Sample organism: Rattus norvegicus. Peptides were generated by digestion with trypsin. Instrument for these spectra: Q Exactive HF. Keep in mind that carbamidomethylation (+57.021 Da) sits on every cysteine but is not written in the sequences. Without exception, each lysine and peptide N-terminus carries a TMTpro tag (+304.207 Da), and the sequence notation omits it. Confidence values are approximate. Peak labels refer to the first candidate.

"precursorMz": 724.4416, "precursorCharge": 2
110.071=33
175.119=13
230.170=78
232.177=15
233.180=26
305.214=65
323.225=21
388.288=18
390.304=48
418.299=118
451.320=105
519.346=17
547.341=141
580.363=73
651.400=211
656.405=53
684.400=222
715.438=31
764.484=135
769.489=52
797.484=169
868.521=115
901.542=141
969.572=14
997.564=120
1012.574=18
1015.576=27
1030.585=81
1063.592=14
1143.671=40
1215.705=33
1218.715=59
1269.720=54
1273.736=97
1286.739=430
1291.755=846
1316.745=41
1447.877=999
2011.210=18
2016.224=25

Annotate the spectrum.
y1+ +K = 451.320, y2+ +E = 580.363, y3+ +A = 651.400, y4+ +L = 764.484, y5+ +H = 901.542, y6+ +E = 1030.585, b1+ +L = 418.299, b2+ +E = 547.341, b3+ +H = 684.400, b4+ +L = 797.484, b5+ +A = 868.521, b6+ +E = 997.564, y6-H2O+ = 1012.574, a1+ = 390.304, a2+ = 519.346, a3+ = 656.405, a4+ = 769.489, a6+ = 969.572, prec-H2O++ = 715.438, prec+ = 1447.877, imm(H) = 110.071, tag ion = 305.214

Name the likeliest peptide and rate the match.
LEHLAEK [0.99]

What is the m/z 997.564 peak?
m/z 997.564 is assigned as b6+, that is, the first 6 residues (LEHLAE), charge 1+.